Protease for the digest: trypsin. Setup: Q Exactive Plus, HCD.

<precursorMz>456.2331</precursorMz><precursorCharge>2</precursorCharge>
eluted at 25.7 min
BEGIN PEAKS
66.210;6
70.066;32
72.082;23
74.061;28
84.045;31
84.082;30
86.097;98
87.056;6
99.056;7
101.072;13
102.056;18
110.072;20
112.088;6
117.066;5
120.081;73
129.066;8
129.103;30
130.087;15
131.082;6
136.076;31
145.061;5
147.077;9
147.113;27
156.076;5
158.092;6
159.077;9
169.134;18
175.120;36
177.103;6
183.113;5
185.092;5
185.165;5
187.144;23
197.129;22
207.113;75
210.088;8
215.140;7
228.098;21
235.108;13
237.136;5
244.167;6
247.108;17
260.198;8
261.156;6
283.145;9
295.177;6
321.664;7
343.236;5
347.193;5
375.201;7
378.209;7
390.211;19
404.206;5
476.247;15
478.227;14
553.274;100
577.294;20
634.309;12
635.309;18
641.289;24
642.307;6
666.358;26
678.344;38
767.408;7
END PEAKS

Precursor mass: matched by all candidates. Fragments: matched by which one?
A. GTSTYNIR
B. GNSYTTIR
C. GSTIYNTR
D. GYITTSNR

C (GSTIYNTR). Looking at matched b and y ions, we get 3 for A, 1 for B, 6 for C and 1 for D.

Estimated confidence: near certain
Assigned peaks:
mz,ion
74.061,immonium T
86.097,immonium L/I
87.056,immonium N
112.088,immonium R-NH3
117.066,a2
136.076,immonium Y
145.061,b2
158.092,y1-NH3
175.120,y1
228.098,b3-H2O
375.201,y6-H2O^2
390.211,y3
553.274,y4
666.358,y5
767.408,y6